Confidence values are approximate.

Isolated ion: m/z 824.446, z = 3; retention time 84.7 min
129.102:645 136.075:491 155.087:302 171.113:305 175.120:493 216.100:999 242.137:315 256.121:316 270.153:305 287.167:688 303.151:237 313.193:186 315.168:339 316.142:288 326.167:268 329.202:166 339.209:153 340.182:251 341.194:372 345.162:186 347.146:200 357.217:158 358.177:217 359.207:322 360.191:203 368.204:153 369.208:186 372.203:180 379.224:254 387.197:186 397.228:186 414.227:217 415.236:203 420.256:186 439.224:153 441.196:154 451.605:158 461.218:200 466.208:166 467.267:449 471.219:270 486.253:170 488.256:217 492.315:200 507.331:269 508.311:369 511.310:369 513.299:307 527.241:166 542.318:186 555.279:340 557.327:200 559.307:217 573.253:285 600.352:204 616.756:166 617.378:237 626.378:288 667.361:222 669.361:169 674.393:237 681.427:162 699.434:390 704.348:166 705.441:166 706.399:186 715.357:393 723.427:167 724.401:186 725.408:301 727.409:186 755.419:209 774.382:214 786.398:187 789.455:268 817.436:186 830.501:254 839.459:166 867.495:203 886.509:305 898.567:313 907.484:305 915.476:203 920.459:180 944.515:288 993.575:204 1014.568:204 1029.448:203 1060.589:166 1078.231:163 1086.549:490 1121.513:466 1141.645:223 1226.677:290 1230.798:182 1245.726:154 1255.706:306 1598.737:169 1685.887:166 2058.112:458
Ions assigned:
216.100 → b3
175.120 → y1
1086.549 → y9-NH3
2058.112 → y19
467.267 → b6-H2O
315.168 → b4
944.515 → y17^2
830.501 → y6
674.393 → y5
414.227 → b5
557.327 → y4-H2O
706.399 → y12-NH3^2
Possible identities: {"TGGVVAVSGAEDLIVSADRVTWLR": 0.90}
PTMs: none
Formula: C108H179N31O35
Protein's organism: Corynebacterium glutamicum
Precursor neutral mass: 2470.316 Da
Order taken from the database: T1-G3, A6-V7, S8-D18, V20-L23

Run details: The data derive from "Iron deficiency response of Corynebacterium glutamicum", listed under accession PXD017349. The sample was obtained from Corynebacterium glutamicum ATCC 13032. Sample conditions: strain: ATCC 13032; genotype: wild type; material: cells; medium: glucose minimal medium; time: late exponential phase; treatment: regular iron; dose: 36 µM iron. Peptides were produced with trypsin as the protease. Spectra were acquired on TripleTOF 6600.